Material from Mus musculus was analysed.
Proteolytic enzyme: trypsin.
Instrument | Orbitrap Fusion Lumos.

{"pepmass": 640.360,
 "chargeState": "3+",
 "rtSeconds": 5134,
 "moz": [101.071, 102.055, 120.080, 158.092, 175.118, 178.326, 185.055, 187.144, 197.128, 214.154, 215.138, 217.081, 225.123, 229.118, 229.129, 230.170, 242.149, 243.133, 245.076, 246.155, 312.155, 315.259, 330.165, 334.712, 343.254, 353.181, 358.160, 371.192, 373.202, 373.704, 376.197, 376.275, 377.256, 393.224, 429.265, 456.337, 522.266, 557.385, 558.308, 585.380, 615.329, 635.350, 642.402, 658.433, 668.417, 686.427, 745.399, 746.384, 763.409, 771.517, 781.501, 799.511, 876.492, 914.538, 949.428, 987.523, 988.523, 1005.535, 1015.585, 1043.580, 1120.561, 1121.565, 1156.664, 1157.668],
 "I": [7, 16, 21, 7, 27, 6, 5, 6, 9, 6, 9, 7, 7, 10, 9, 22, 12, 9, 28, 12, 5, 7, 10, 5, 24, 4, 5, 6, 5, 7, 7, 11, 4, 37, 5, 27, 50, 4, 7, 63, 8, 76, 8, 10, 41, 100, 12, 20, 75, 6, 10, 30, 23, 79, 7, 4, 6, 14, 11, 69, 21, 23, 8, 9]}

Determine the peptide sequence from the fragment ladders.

Precursor: m/z 640.360; charge: 3+; neutral mass: 1918.058 Da.

y series, read from the C-terminus, beginning at water plus a proton (19.018):
y1 175.118: +156.100 = R
y2 246.155: +71.037 = A
y3 393.224: +147.069 = F
y4 522.266: +129.042 = E
y5 635.350: +113.084 = L/I
y6 763.409: +128.059 = Q
y7 876.492: +113.083 = L/I
y8 1005.535: +129.043 = maybe E
y9 1120.561: +115.026 = D
The whole peptide (MH+) lies 798.50 above the last y ion, matching residues left unassigned

b ions: N-terminus first, starting mass one proton (1.007):
b1 343.254: +342.247 = L/I with the terminal +229.16
b2 456.337: +113.083 = L/I
b3 585.380: +129.043 = E
b4 686.427: +101.047 = T
b5 799.511: +113.084 = L/I
b6 914.538: +115.027 = D
b7 1043.580: +129.042 = maybe E
b8 1156.664: +113.084 = L/I

These steps get as far as (tmt)-LLETLD<gap 129.042>LQLEFAR, leaving the gaps open. Leu and Ile weigh the same, so both are written L.

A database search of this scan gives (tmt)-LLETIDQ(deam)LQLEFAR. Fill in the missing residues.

129.042 Da is Q(deam), whose residues add up to 129.043.
Whole peptide: calculated 1918.061 Da, measured 1918.058.

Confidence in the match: 99%
Fragment assignments: immonium Q (101.07); immonium E (102.06); immonium F (120.08); y1-NH3 (158.09); y1 (175.12); internal-TI-CO (187.14); internal-TI-H2O (197.13); internal-LQ-CO (214.15); internal-TI (215.14); internal-DQ(deam)-CO (217.08); internal-LE-H2O (225.12); internal-ID (229.12); y2-NH3 (229.13); cleaved tag (230.17); internal-LQ (242.15); internal-LE (243.13); internal-DQ(deam) (245.08); y2 (246.16); internal-TID-H2O (312.16); a1 (315.26); internal-TID (330.17); b1 (343.25); internal-IDQ(deam) (358.16); internal-Q(deam)LQ (371.19); y6-H2O²⁺ (373.20); y3-NH3 (376.20); y3 (393.22); b2 (456.34); y4 (522.27); a3 (557.39); b3 (585.38); y5 (635.35); a4 (658.43); b4-H2O (668.42); b4 (686.43); y6-H2O (745.40); y6-NH3 (746.38); y6 (763.41); a5 (771.52); b5-H2O (781.50); b5 (799.51); y7 (876.49); b6 (914.54); y8-H2O (987.52); y8 (1005.54); a7 (1015.59); b7 (1043.58); y9 (1120.56); y9 13C (1121.57); b8 (1156.66); b8 13C (1157.67)